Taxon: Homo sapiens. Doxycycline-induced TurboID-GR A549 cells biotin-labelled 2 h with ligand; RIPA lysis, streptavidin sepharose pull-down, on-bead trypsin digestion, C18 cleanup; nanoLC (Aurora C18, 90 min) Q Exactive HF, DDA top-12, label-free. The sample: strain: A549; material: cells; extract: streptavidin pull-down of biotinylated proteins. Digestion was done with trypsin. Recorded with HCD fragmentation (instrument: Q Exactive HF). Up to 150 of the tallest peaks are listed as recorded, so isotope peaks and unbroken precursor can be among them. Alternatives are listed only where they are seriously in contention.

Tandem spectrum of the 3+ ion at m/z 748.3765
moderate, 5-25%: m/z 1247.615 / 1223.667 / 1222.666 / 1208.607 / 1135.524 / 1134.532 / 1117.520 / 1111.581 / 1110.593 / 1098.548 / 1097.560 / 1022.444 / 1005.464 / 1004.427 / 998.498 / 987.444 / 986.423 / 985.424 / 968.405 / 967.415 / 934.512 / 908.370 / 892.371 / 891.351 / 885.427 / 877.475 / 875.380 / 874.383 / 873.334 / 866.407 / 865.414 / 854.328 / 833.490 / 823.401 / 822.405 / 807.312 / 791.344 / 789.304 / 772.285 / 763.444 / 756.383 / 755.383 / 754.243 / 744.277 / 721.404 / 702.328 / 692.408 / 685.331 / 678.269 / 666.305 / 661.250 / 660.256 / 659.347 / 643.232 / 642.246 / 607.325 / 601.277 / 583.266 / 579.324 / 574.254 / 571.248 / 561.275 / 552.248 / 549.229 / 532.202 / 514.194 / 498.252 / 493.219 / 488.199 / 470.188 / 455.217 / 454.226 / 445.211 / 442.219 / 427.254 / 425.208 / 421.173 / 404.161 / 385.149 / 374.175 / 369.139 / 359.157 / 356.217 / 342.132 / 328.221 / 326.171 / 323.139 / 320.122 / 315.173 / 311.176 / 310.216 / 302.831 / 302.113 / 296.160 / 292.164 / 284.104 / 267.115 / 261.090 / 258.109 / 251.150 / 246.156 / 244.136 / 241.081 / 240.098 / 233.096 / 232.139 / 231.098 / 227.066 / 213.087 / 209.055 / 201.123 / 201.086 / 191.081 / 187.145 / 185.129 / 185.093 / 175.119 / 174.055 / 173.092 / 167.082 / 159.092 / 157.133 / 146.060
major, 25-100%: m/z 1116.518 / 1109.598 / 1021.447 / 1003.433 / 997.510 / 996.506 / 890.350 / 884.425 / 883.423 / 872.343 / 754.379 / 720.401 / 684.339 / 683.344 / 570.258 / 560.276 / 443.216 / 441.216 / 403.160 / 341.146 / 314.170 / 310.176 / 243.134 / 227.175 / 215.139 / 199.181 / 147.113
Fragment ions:
147.113: y1
310.176: y2
441.216: y3
570.258: y4
683.344: y5
754.379: y6
883.423: y7
996.506: y8
1109.598: y9
1222.666: y10
320.122: b2
421.173: b3
678.269: b5
807.312: b6
908.370: b7
1021.447: b8
1134.532: b9
1247.615: b10
292.164: y2-H2O
552.248: y4-H2O
865.414: y7-H2O
302.113: b2-H2O
403.160: b3-H2O
532.202: b4-H2O
660.256: b5-H2O
661.250: b5-NH3
789.304: b6-H2O
890.350: b7-H2O
1003.433: b8-H2O
1116.518: b9-H2O
157.133: AL-CO internal
173.092: EA-CO internal
185.129: AL internal
187.145: TL-CO internal
199.181: LL-CO internal
201.086: EA internal
213.087: TE-H2O internal
215.139: TL internal
227.175: LL internal
231.098: TE internal
233.096: EM-CO internal
240.098: EQ-H2O internal
243.134: LE internal
258.109: EQ internal
261.090: EM internal
296.160: LEA-H2O internal
314.170: LEA internal
328.221: TLL internal
341.146: TEQ-H2O internal
356.217: LLE internal
359.157: TEQ internal
374.175: LEM internal
427.254: LLEA internal
443.216: EALE internal
445.211: ALEM internal
488.199: TEQE internal
549.229: W[+3.9949]TEQ internal
159.092: imm. W
244.136: LE internal iso1
311.176: y2 iso1
315.173: LEA internal iso1
404.161: b3-H2O iso1
442.219: y3 iso1
755.383: y6 iso1
756.383: y6 iso2
884.425: y7 iso1
885.427: y7 iso2
891.351: b7-H2O iso1
997.510: y8 iso1
1022.444: b8 iso1
1110.593: y9 iso1
1117.520: b9-H2O iso1
1223.667: y10 iso1
What it could be:
- EW[+3.9949]TEQETLLLLEALEMYK, probability 90%
PTMs: oxidation to kynurenine on W2 | Elemental formula: C101H159N21O34S | Monoisotopic mass: 2242.1079 Da | Precursor error: -0.1 ppm | Share of listed intensity explained: 68% | Bonds covered: 15 of 17 | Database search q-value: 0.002 | Precursor neutral mass: 2242.108 Da | Order not fixed by the main ion series: E1-W2, E4-Q5